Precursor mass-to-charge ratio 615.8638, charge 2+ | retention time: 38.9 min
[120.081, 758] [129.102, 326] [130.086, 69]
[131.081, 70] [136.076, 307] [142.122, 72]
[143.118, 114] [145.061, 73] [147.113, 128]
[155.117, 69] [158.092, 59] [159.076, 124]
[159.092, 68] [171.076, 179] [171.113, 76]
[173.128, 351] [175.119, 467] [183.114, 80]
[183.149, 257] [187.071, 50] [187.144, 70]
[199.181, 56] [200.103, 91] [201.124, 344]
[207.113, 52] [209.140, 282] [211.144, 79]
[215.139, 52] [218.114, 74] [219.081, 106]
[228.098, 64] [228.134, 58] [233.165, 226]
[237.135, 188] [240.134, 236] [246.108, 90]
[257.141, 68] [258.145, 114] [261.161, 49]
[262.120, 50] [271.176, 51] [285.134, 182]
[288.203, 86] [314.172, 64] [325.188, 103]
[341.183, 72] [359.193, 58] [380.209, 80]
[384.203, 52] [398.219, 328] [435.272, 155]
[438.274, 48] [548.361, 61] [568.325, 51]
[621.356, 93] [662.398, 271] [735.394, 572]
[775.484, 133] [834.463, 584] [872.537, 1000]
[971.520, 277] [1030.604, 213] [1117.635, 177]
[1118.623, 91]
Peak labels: 120.081 [imm F], 131.081 [int(GT-CO)], 145.061 [int(SG)], 158.092 [y1-NH3], 159.076 [int(GT)], 173.128 [a2], 175.119 [y1], 183.114 [b2-H2O], 183.149 [int(PI-CO)], 201.124 [b2], 211.144 [int(PI)], 228.098 [int(SGT-H2O)], 228.134 [int(IN)], 233.165 [int(IF-CO)], 240.134 [b3-H2O], 246.108 [int(SGT)], 258.145 [b3], 261.161 [int(IF)], 271.176 [y2-NH3], 288.203 [y2], 325.188 [int(PIN)], 341.183 [b4-H2O], 359.193 [b4], 435.272 [y3], 438.274 [int(PINI)], 548.361 [y4], 662.398 [y5], 775.484 [y6], 872.537 [y7], 1030.604 [y9], 1117.635 [y10]
Top candidate: LSGTPINIFIR
How sure: 0.99
Not ruled out: none in contention
Modifications: none
Chemical formula: C57H95N15O15
Calculated monoisotopic mass: 1229.7132 Da
Cleavages seen: 10 of 10
Residues the ladder does not order: none

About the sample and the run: The enzyme used for digestion was trypsin. MS/MS on Q Exactive HF, fragmentation by HCD.